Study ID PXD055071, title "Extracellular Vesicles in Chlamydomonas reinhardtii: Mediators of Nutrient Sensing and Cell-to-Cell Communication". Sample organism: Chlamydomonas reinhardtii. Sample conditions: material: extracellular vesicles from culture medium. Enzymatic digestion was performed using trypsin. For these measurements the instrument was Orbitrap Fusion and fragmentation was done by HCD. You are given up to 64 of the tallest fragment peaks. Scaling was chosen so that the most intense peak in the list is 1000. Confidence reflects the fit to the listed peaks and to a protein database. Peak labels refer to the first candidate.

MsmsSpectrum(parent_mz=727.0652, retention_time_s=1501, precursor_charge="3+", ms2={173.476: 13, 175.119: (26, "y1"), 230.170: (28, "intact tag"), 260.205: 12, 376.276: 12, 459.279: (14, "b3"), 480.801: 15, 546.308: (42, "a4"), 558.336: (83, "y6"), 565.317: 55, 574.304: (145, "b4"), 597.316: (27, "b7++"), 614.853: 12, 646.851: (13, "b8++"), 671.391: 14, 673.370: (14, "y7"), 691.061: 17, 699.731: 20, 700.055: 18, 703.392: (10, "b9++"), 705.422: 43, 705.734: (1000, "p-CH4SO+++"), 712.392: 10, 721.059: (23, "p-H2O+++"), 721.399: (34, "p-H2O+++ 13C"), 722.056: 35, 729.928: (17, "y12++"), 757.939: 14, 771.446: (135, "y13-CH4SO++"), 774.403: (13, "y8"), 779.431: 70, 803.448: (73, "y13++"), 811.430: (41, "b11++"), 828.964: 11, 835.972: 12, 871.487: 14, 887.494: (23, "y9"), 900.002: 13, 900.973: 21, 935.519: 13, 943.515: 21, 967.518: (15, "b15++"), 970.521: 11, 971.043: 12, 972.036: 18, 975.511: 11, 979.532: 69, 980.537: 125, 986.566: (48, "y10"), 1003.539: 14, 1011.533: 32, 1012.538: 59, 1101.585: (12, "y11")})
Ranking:
1. [TMT6plex]-GTAN[Deamidated]M[Oxidation]K[TMT6plex]DVLTDLAGAAR (confidence 0.99)
Mods: a TMT 6/10/11-plex tag on the N-terminus, deamidation on N4, oxidation on M5 and a TMT 6/10/11-plex tag on K6; Chemical formula: C86[13C]8H161N23[15N]2O31S; Calculated monoisotopic mass: 2178.1720 Da; Intensity explained: 69%; Bond coverage: 11 of 16; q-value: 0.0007; From protein: Fungal lipase-type domain-containing protein (CHLRE_09g390615v5, A0A2K3DE56); Residues: 200-216